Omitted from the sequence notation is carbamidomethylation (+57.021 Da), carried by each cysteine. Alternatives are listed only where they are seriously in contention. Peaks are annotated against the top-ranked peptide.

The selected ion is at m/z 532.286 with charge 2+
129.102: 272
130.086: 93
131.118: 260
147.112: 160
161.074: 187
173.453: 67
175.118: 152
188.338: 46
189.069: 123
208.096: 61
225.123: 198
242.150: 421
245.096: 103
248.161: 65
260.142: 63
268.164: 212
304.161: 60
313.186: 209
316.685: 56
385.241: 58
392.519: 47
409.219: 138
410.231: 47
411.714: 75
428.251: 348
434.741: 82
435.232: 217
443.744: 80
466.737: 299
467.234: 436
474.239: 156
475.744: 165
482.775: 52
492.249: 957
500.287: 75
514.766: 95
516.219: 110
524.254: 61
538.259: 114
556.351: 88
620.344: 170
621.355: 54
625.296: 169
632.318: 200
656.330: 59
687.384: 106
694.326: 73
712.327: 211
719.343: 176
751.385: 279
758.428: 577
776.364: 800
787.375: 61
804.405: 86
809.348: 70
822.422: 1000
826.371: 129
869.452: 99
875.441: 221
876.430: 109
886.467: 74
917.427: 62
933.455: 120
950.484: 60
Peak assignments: 147.112 -> y1+ +K, 248.161 -> y2+ +T, 492.249 -> y4+ +PM[Oxidation], 620.344 -> y5+ +K, 751.385 -> y6+ +M, 822.422 -> y7+ +A, 411.714 -> y7++, 950.484 -> y8+ +Q, 475.744 -> y8++, 242.150 -> b2+ +IQ, 313.186 -> b3+ +A, 129.102 -> y1-H2O+, 130.086 -> y1-NH3+, 428.251 -> y4-CH4SO+, 474.239 -> y4-H2O+, 687.384 -> y6-CH4SO+, 758.428 -> y7-CH4SO+, 804.405 -> y7-H2O+, 933.455 -> y8-NH3+, 443.744 -> y8-CH4SO++, 466.737 -> y8-H2O++, 467.234 -> y8-NH3++, 225.123 -> b2-NH3+, 500.287 -> p-CH4SO++, 245.096 -> PM[Oxidation] internal, 260.142 -> MK internal
Top candidate: IQAMKPM[Oxidation]TK
Confidence: secure, 99%
Mods: oxidation on M7
Elemental formula: C45H82N12O13S2
Calculated mass: 1062.5566 Da
Bonds covered: 7 of 8
Protein match: ADP-ribosylation factor-like protein 6-interacting protein 4 (ARL6IP4, Q66PJ3)
Protein's organism: Homo sapiens
Neutral mass: 1062.557 Da

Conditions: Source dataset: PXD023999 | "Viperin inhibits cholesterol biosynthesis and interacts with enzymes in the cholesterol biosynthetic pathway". Organism: Homo sapiens. Recorded for this sample: strain: HEK293T; material: cells; genotype: 3x-FLAG empty vector; treatment: anti-FLAG pull-down; extract: anti-FLAG immunoprecipitation. Proteins were subjected to digestion with trypsin. Mass spectrometer Orbitrap Fusion, fragmentation HCD.